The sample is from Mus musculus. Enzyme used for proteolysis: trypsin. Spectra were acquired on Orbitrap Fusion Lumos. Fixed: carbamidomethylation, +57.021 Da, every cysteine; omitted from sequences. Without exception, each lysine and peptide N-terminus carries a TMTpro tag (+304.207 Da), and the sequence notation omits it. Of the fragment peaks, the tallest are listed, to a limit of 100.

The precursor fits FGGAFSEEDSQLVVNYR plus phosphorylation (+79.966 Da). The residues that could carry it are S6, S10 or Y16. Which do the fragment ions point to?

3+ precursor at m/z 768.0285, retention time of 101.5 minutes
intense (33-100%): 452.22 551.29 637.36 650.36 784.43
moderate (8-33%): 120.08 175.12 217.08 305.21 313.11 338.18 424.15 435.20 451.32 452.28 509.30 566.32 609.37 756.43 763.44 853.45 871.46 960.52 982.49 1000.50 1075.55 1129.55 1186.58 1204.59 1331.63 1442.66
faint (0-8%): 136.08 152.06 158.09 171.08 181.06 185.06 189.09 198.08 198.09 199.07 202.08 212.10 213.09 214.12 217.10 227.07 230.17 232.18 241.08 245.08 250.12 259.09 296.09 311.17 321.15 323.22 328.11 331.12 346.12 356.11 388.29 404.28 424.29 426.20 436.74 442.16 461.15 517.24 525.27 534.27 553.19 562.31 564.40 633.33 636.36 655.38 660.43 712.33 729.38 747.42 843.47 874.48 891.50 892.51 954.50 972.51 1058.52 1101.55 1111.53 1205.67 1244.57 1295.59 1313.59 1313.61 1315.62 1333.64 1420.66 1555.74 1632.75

The site that agrees with b6 at 871.46, b7 at 1000.50 and b8 at 1129.55 is S10 and not S6. Looking at y3 at 452.22, y4 at 551.29 and y5 at 650.36, the match is with S10, not with Y16. With the modification at S10, the peptide reads FGGAFSEEDS(ph)QLVVNYR.

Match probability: 0.99
Fragment assignments:
ion	m/z
y1 +R	175.12
y2 +Y	338.18
y3 +N	452.22
y4 +V	551.29
y5 +V	650.36
y6 +L	763.44
y7 +Q	891.50
b1 +F	452.28
b2 +G	509.30
b3 +G	566.32
b4 +A	637.36
b5 +F	784.43
b6 +S	871.46
b7 +E	1000.50
b8 +E	1129.55
b9 +D	1244.57
y1-NH3	158.09
y2-NH3	321.15
y3-NH3	435.20
y4-NH3	534.27
y5-NH3	633.33
y7-NH3	874.48
y8-H3PO4	960.52
y9-H3PO4	1075.55
y10-H3PO4	1204.59
y11-H3PO4	1333.64
y12-H3PO4	1420.66
b6-H2O	853.45
b7-H2O	982.49
b8-H2O	1111.53
b10-H3PO4	1313.59
a1	424.29
a4	609.37
a5	756.43
a6	843.47
a7	972.51
a8	1101.55
SE-CO internal	189.09
SE-H2O internal	199.07
VN internal	214.12
SE internal	217.08
ED-H2O internal	227.07
EE-H2O internal	241.08
ED internal	245.08
EE internal	259.09
SEE-H2O internal	328.11
SEE internal	346.12
SEED internal	461.15
imm F	120.08
imm Y	136.08
tag ion	305.21